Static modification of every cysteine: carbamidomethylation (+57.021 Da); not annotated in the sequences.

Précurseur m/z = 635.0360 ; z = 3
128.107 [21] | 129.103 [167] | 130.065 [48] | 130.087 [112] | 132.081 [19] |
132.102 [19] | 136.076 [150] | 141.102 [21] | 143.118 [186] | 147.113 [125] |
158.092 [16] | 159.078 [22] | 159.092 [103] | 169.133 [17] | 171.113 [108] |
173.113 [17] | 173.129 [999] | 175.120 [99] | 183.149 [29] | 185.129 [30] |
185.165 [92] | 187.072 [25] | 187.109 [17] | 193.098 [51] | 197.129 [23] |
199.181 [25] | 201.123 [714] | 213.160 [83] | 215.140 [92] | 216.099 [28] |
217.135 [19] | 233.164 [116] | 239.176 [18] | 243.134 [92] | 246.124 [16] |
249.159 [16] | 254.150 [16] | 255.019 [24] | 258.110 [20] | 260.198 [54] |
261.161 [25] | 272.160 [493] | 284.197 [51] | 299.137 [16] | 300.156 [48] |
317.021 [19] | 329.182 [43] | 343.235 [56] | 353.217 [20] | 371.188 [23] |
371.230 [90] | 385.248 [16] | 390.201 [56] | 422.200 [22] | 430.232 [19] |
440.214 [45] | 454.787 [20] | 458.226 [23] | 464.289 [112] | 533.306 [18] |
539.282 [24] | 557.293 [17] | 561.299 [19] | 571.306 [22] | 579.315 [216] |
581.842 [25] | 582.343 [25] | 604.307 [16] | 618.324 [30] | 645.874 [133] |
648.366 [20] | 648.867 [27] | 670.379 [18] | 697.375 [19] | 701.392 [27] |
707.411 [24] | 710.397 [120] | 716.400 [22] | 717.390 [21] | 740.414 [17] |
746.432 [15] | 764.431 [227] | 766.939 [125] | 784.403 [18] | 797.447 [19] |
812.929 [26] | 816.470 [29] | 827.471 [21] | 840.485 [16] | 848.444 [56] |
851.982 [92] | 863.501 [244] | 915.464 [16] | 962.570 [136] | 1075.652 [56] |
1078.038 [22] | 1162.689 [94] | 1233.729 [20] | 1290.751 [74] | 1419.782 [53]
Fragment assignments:
147.113: y1
260.198: y2
464.289: y4
579.315: y5
707.411: y6
764.431: y7
863.501: y8
962.570: y9
1075.652: y10
1162.689: y11
581.842: y11^2
1233.729: y12
1290.751: y13
645.874: y13^2
1419.782: y14
710.397: y14^2
766.939: y15^2
816.470: y16^2
851.982: y17^2
201.123: b2
272.160: b3
371.230: b4
670.379: b7
129.103: y1-H2O
130.087: y1-NH3
561.299: y5-H2O
701.392: y14-H2O^2
254.150: b3-H2O
353.217: b4-H2O
740.414: b16-NH3^2
173.129: a2
343.235: a4
143.118: internal-AV-CO
159.078: internal-AS
171.113: internal-AV
185.129: internal-LA
185.165: internal-VL-CO
187.072: internal-EG
213.160: internal-VL
215.140: internal-LE-CO
216.099: internal-GAS
233.164: internal-FI-CO
243.134: internal-LE
258.110: internal-EGA
261.161: internal-FI
284.197: internal-LAV
300.156: internal-LEG
329.182: internal-GASL
582.343: y11^2 isotope
Assignment: SLAVLEGASLVVGKDGFIK, 99%
Theoretical neutral mass: 1902.0826 Da
Precursor mass error: +1.9 ppm
Intensity explained: 80%
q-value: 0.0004
Protein's organism: Homo sapiens
Neutral mass: 1902.086 Da
Order not shown by the fragments: S1-L2, G16-F17

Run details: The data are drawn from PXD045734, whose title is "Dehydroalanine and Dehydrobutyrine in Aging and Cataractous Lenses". Species sampled: Homo sapiens. Conditions of this sample: material: lens fiber cells; extract: urea-insoluble fraction; lens region: cortex. Proteolytic enzyme: trypsin. The instrument in this experiment was Q Exactive; ions were fragmented by HCD.